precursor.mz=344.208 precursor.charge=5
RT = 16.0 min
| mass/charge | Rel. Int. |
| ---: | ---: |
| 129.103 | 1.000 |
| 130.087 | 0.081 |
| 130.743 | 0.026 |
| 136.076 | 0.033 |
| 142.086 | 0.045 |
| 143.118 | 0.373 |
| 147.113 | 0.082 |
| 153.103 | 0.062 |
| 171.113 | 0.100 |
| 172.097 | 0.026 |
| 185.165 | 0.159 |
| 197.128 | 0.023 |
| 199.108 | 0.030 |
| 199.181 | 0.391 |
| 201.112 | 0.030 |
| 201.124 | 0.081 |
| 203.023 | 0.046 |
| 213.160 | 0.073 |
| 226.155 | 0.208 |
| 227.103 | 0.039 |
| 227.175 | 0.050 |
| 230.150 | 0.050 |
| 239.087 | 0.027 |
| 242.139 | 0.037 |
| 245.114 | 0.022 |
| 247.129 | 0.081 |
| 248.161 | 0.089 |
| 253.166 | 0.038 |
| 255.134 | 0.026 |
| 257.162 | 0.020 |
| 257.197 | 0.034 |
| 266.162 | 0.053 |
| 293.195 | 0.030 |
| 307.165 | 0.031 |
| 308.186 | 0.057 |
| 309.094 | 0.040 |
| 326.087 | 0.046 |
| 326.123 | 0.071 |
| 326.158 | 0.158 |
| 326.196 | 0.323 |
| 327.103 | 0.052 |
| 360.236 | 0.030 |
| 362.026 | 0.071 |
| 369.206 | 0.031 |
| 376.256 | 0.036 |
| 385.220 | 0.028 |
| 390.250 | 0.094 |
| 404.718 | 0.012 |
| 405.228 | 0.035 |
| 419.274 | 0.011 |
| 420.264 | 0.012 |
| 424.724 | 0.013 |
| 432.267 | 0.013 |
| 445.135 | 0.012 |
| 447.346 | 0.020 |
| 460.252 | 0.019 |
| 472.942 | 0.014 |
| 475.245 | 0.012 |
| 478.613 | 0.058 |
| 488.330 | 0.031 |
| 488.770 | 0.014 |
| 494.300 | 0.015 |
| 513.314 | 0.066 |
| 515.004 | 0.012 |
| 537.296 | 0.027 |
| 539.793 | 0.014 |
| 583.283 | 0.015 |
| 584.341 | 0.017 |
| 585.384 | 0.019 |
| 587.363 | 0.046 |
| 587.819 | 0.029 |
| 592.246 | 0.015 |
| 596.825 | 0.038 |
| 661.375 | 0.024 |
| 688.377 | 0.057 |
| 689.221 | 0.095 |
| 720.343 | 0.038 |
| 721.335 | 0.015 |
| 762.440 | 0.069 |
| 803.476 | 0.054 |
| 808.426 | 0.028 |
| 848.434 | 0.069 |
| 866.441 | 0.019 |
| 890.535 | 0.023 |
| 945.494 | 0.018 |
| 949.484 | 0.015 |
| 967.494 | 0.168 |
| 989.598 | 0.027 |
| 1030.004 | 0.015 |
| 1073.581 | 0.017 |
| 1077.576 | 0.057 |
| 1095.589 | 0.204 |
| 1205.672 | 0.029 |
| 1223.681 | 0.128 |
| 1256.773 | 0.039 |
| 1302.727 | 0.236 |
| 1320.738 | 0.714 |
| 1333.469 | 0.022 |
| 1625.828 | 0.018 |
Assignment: AVLLPKKTESHHKTK
Probability: 99%
Chemical formula: C77H133N23O21; Theoretical neutral mass: 1716.0046 Da; Intensity explained: 51%; Bond coverage: 12 of 14; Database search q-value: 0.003; From protein: Histone H2A type 1-J (H2AC14, Q99878); Residues: 114-128; Neutral mass: 1716.004 Da; Stretches of unproven order: A1-V2, S10-H11
Marked peaks: 129.103 = y1-H2O | 130.087 = y1-NH3 | 143.118 = a2 | 147.113 = y1 | 153.103 = b2-H2O | 171.113 = b2 | 230.150 = y2-H2O | 248.161 = y2 | 257.162 = y4++ | 369.206 = y6++ | 376.256 = y3 | 424.724 = y7-H2O++ | 475.245 = y8-H2O++ | 478.613 = y12+++ | 513.314 = y4 | 584.341 = internal PKKTE | 848.434 = y7-H2O | 866.441 = y7 | 949.484 = y8-H2O | 967.494 = y8 | 1077.576 = y9-H2O | 1095.589 = y9 | 1205.672 = y10-H2O | 1223.681 = y10 | 1302.727 = y11-H2O | 1320.738 = y11

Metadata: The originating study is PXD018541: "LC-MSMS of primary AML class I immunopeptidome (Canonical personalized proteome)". Source organism: Homo sapiens. Experimental condition: material: leukemic blasts; clinical group: acute myeloid leukemia; extract: MHC class I peptides. Which protease was used? None; the peptides were measured undigested. The measurements were made on Q Exactive HF.